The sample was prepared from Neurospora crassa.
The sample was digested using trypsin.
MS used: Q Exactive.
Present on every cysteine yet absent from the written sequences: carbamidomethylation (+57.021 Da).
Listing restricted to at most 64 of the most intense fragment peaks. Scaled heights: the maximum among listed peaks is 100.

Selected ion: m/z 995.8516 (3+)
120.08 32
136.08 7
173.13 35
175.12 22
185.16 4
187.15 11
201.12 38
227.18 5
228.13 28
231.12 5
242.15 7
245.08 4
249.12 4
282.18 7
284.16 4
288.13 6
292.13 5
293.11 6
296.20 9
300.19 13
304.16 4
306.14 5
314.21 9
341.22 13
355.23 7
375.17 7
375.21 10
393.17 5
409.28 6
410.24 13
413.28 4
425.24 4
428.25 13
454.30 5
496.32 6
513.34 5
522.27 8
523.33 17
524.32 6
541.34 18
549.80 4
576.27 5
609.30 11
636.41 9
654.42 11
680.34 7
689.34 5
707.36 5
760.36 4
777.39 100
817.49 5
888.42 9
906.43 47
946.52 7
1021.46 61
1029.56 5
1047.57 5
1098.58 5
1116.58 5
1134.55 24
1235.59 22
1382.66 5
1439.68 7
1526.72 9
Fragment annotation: [(777.39, "y7"), (1021.46, "y9"), (906.43, "y8"), (201.12, "b2"), (173.13, "a2"), (120.08, "Imm-F"), (228.13, "VQ internal"), (1134.55, "y10"), (1235.59, "y11"), (175.12, "y1"), (541.34, "b5"), (523.33, "b5-H2O"), (428.25, "b4"), (300.19, "b3"), (341.22, "IVQ internal"), (410.24, "b4-H2O"), (609.30, "y5"), (654.42, "b6"), (296.20, "SLL-H2O internal"), (1526.72, "y14"), (888.42, "y8-H2O"), (636.41, "b6-H2O"), (314.21, "SLL internal"), (522.27, "y4"), (1439.68, "y13"), (242.15, "QL internal"), (136.08, "Imm-Y"), (282.18, "b3-H2O"), (680.34, "y6"), (946.52, "b8"), (355.23, "QLL internal"), (288.13, "GFT-H2O internal"), (293.11, "YE internal"), (1382.66, "y12"), (227.18, "LL internal"), (1116.58, "b10-H2O"), (817.49, "b7"), (454.30, "IVQL internal"), (306.14, "GFT internal"), (292.13, "SGF internal"), (1047.57, "b9"), (231.12, "FT-H2O internal"), (513.34, "a5"), (393.17, "SGFT internal"), (1029.56, "b9-H2O"), (760.36, "y7-NH3"), (413.28, "SLLV internal"), (304.16, "y2"), (245.08, "DE internal"), (249.12, "FT internal")]
Top candidate: SIVQLLYETSLLVSGFTIDEPASFAER (99%)
Modified residues: none | Monoisotopic mass: 2984.5383 Da | Error: -1.8 ppm | Backbone bonds with an ion: 21 of 26 | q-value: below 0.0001 | Source protein: Heat shock protein 80 (hsp80, Q1K7L5) | Location: 637-663 | Neutral mass: 2984.533 Da | Residues whose order the peaks leave open: S1-I2, S10-V13, F24-A25